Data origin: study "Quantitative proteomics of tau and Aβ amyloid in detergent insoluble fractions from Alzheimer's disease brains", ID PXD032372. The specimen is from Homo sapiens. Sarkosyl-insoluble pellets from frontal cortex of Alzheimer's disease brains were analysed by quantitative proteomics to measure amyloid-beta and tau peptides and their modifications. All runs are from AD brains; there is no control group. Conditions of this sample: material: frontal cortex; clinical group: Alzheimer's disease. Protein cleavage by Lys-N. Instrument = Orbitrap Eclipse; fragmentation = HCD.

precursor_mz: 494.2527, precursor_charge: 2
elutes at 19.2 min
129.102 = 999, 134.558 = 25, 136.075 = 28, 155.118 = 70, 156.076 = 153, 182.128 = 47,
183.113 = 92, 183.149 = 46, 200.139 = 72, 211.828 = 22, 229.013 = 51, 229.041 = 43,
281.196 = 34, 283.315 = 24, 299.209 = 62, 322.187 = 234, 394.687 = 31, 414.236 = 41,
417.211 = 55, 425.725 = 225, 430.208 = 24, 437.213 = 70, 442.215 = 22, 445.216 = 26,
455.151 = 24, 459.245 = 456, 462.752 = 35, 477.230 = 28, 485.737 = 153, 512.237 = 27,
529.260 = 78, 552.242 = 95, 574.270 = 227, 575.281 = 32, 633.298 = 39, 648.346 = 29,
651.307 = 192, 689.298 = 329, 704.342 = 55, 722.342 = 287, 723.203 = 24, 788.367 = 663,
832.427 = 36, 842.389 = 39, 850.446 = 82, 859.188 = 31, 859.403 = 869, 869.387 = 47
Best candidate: KAVDDFRH, almost certain, 99%
Formula: C43H66N14O13
Matched intensity: 54%
Bonds covered: 6 of 7
Neutral mass: 986.491 Da
Ions assigned:
156.076	y1+
182.128	b2-H2O+
183.113	b2-NH3+
200.139	b2+
281.196	b3-H2O+
299.209	b3+
394.687	y6++
414.236	b4+
430.208	y7++
442.215	y3-NH3+
459.245	y3+
485.737	prec-NH3++
512.237	b5-NH3+
529.260	b5+
574.270	y4+
689.298	y5+
788.367	y6+
832.427	b7+
859.403	y7+